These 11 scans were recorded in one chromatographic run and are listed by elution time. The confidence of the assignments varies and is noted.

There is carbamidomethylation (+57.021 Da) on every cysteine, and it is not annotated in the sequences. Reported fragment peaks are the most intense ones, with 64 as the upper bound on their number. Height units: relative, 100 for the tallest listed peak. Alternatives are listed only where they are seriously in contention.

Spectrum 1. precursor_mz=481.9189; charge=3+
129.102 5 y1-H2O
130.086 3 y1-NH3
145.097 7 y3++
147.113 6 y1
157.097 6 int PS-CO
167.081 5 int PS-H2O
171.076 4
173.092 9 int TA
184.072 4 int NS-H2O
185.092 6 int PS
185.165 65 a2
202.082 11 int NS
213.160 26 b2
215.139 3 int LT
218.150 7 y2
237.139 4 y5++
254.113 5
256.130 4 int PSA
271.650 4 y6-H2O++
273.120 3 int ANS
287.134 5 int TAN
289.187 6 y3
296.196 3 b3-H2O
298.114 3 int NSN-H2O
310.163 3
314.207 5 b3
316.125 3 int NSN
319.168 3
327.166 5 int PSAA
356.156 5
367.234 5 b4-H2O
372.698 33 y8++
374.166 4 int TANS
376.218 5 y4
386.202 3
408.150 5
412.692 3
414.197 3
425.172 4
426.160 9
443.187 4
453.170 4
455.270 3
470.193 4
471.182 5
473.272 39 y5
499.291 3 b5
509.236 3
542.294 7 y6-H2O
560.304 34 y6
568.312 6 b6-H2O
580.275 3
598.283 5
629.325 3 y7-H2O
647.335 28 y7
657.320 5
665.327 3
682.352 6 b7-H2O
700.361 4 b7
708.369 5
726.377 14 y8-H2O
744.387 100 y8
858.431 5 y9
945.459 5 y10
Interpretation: VLTANSNPSSPSAAK
Match confidence: 99%
Observed mass: 1442.735 Da
Order taken from the database: V1-L2, A4-N5

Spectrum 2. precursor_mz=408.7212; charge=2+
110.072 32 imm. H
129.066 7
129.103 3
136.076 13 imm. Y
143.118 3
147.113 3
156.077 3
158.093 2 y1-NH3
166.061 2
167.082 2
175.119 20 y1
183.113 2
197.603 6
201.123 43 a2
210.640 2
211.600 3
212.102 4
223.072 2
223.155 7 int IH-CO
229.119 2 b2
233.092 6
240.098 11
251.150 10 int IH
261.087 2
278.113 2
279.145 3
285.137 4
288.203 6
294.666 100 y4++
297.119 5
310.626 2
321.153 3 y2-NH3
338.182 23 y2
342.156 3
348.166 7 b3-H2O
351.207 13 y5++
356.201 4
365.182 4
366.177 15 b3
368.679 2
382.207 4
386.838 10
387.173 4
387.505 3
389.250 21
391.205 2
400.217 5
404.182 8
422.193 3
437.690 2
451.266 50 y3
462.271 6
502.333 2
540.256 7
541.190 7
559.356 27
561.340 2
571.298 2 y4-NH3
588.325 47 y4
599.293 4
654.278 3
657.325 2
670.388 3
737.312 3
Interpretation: DIHIYR
Match confidence: 98%
Observed mass: 815.428 Da
Order taken from the database: none

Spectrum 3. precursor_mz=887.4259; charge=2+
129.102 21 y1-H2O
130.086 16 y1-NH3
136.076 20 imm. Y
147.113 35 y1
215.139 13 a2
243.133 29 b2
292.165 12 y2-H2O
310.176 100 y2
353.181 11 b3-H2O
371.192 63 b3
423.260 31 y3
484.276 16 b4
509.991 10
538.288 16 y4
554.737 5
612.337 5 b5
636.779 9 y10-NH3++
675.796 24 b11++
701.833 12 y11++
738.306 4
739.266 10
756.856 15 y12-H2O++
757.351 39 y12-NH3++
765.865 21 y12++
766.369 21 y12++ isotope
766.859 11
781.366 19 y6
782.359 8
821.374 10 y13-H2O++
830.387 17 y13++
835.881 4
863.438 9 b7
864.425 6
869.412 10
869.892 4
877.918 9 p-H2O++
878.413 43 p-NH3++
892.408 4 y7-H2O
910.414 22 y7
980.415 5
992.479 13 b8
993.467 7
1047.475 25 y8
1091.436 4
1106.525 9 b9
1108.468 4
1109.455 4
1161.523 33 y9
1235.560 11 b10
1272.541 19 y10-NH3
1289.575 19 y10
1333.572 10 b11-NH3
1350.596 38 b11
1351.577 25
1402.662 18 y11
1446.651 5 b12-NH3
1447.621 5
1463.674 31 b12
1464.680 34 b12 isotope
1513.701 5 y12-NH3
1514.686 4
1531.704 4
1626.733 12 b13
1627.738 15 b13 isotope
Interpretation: IEQLQNHENEDIYK selected as M+1
Match confidence: 90%
Observed mass: 1772.837 Da (M+1 peak)
Order taken from the database: none

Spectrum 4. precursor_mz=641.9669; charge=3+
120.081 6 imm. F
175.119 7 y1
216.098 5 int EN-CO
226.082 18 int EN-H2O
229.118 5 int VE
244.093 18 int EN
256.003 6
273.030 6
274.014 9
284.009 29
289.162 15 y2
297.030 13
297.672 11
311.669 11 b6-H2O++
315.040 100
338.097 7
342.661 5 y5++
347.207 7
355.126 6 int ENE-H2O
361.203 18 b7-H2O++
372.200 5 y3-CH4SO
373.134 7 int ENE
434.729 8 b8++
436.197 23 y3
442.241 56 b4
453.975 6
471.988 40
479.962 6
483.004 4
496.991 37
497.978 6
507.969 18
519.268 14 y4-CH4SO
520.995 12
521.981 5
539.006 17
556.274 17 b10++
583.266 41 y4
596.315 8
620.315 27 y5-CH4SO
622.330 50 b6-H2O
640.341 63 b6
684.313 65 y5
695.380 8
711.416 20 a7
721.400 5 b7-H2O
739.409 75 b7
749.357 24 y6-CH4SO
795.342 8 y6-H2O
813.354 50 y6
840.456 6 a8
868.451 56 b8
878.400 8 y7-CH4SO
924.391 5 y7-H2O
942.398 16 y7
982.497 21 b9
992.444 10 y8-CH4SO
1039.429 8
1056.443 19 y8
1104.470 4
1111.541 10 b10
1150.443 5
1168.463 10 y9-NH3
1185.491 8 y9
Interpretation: ARVDPTVENEETFM[Oxidation]NR
Match confidence: 99%
Observed mass: 1922.879 Da
Order taken from the database: A1-D4, P5-T6

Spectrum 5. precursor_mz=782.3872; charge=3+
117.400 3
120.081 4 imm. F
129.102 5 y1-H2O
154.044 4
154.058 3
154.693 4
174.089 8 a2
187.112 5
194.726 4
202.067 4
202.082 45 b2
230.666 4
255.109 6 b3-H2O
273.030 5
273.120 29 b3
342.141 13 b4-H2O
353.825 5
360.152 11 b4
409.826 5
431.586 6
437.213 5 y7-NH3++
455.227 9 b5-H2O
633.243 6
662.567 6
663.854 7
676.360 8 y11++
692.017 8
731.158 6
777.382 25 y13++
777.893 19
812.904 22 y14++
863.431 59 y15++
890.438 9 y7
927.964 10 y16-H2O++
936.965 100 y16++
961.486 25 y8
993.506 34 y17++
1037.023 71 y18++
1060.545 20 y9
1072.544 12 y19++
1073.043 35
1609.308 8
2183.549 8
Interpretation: NSASLFTASDYKVASAEYHRK
Match confidence: 99%
Observed mass: 2344.140 Da
Order taken from the database: N1-S2, S9-D10, Y11-K12, S15-K21

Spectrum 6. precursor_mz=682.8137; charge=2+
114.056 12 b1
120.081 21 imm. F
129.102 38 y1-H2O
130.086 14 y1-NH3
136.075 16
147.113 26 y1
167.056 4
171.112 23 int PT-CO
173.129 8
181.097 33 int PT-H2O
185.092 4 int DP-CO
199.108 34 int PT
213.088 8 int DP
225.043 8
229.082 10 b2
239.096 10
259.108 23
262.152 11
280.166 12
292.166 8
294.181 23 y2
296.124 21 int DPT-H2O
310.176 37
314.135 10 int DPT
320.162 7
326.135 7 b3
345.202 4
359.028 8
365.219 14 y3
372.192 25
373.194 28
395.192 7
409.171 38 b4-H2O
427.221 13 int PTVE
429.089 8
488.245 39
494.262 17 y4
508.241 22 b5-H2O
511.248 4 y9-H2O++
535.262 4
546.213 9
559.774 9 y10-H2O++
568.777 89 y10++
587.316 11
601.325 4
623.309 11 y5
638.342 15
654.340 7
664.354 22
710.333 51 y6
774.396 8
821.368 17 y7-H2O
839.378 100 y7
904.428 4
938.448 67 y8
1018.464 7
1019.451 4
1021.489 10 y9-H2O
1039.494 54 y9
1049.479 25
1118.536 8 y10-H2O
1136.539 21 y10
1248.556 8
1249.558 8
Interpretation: [Acetyl]-ADPTVESEEAFK
Match confidence: 99%
Observed mass: 1363.613 Da
Order taken from the database: none

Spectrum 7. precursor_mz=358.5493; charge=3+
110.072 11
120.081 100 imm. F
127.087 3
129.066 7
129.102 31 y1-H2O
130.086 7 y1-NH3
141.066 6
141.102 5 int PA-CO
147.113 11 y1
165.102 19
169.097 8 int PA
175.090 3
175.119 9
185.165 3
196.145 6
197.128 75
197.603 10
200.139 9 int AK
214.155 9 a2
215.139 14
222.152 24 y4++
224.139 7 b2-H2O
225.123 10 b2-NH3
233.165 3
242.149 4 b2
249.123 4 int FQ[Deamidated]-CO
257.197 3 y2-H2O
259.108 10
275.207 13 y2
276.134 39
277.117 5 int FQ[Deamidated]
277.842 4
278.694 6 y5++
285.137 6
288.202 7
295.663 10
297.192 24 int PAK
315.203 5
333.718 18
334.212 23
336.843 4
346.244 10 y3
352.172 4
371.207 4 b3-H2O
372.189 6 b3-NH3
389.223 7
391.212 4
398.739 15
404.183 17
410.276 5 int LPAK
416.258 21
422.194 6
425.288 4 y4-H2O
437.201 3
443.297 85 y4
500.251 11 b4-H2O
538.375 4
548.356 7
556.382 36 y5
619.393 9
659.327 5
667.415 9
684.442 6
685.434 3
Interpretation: QLFQ[Deamidated]LPAKK
Match confidence: 40%
Lower-ranked matches: Q[Deamidated]LFQLPAKK, 40%; QLFQLPAKK selected as M+1, 20%
Observed mass: 1072.626 Da

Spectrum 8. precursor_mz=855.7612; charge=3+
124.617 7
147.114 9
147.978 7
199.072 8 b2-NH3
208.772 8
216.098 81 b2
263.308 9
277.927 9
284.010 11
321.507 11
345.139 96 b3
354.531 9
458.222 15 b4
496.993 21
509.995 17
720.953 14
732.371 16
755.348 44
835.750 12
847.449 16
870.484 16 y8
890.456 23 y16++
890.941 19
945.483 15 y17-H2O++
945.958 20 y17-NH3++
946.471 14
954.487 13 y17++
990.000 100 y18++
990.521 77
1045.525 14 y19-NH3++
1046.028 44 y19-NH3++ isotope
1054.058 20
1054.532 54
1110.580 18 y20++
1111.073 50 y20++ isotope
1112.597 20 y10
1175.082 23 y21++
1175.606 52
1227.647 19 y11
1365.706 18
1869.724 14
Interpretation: SQELQAQSSQIHDLESHSTVLAR selected as M+1
Match confidence: 80%
Lower-ranked matches: SQELQ[Deamidated]AQSSQIHDLESHSTVLAR, 10%
The extra dalton could be deamidation or an isotope peak.
Observed mass: 2564.262 Da (M+1 peak)

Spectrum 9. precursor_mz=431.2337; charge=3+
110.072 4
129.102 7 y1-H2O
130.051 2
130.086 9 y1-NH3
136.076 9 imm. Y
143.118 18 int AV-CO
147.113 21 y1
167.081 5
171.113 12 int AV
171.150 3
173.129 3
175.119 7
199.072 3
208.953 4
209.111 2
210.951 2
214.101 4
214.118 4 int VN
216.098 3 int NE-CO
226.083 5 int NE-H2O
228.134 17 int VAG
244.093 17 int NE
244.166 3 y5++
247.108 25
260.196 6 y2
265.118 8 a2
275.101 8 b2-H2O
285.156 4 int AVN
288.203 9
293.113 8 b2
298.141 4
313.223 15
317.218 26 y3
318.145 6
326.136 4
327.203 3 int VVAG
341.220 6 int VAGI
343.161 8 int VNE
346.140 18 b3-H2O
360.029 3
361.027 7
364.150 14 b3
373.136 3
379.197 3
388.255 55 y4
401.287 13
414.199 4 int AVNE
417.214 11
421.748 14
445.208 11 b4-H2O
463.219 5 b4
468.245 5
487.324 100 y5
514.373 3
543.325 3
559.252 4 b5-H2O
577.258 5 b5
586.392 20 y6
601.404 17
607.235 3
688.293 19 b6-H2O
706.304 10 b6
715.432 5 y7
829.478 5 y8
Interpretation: EYAVNEVVAGIK
Match confidence: 99%
Observed mass: 1290.679 Da
Order taken from the database: E1-Y2

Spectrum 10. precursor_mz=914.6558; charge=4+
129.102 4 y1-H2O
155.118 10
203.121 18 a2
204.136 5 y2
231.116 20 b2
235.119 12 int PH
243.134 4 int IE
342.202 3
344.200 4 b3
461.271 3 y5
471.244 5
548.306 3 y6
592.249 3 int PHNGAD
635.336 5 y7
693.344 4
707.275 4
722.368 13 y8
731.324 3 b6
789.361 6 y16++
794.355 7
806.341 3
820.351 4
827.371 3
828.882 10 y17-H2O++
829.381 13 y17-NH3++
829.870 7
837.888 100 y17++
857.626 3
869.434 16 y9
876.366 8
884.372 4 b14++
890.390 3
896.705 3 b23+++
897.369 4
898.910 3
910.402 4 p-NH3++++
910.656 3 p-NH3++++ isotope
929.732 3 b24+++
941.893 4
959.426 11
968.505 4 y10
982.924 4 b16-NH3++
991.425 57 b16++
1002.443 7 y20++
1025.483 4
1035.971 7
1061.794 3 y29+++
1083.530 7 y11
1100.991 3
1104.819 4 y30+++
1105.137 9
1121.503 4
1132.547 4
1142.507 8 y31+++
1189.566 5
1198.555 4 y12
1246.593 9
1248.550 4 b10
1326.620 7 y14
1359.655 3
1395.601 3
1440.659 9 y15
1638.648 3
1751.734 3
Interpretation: VMIEEEMKEEM[Oxidation]KEDVDPHNGADDVFSSSGSLGK
Match confidence: 90%
Lower-ranked matches: VMIEEEM[Oxidation]KEEMKEDVDPHNGADDVFSSSGSLGK, 10%
Localization is not certain.
Observed mass: 3654.594 Da
Order taken from the database: V1-M2, M7-E10, M11-E13, V15-D16, G20-A21, G29-L31, G32-K33

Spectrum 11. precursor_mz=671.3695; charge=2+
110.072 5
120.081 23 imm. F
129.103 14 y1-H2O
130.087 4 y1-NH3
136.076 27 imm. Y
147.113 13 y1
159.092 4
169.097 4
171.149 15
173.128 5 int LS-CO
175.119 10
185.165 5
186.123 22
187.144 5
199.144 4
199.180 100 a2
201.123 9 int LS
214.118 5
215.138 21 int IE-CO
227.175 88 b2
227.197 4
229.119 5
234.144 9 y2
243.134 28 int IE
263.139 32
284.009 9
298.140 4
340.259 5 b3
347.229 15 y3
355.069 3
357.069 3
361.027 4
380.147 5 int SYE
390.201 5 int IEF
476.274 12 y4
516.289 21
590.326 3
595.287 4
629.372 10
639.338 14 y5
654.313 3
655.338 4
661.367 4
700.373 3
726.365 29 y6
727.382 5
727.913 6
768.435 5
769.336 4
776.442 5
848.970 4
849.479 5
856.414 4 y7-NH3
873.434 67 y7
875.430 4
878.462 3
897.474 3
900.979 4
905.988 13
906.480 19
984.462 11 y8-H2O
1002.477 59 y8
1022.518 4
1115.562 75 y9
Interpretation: LLIEFSYELSK
Match confidence: 99%
Observed mass: 1340.724 Da
Order taken from the database: none

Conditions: Sampled organism(s): Homo sapiens. The proteins underwent trypsin digestion. Fragmentation | HCD.